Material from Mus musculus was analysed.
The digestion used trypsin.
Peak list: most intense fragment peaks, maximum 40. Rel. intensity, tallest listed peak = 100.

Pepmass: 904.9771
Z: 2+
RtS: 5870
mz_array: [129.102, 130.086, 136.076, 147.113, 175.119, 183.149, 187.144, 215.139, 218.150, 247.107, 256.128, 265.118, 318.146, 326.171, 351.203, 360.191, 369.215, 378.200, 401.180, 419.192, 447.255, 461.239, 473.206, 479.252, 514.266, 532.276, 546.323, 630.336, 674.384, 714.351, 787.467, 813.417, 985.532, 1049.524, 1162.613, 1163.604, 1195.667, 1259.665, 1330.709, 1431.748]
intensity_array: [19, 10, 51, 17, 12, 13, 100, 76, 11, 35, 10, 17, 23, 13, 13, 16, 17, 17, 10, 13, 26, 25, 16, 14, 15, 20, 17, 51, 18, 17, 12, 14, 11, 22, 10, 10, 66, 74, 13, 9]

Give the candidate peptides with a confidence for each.
1. TIYTAPLDM[Oxidation]IQVTQAK (99%)

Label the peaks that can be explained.
147.113 → y1
218.150 → y2
447.255 → y4
546.323 → y5
674.384 → y6
787.467 → y7
1049.524 → y9
1162.613 → y10
1259.665 → y11
630.336 → y11++
1330.709 → y12
1431.748 → y13
215.139 → b2
378.200 → b3
479.252 → b4
129.102 → y1-H2O
130.086 → y1-NH3
985.532 → y9-CH4SO
1195.667 → y11-CH4SO
360.191 → b3-H2O
461.239 → b4-H2O
532.276 → b5-H2O
187.144 → a2
247.107 → int(YT-H2O)
265.118 → int(YT)
326.171 → int(PLD)
473.206 → int(PLDM[Oxidation])
714.351 → int(PLDM[Oxidation]IQ)
136.076 → Imm-Y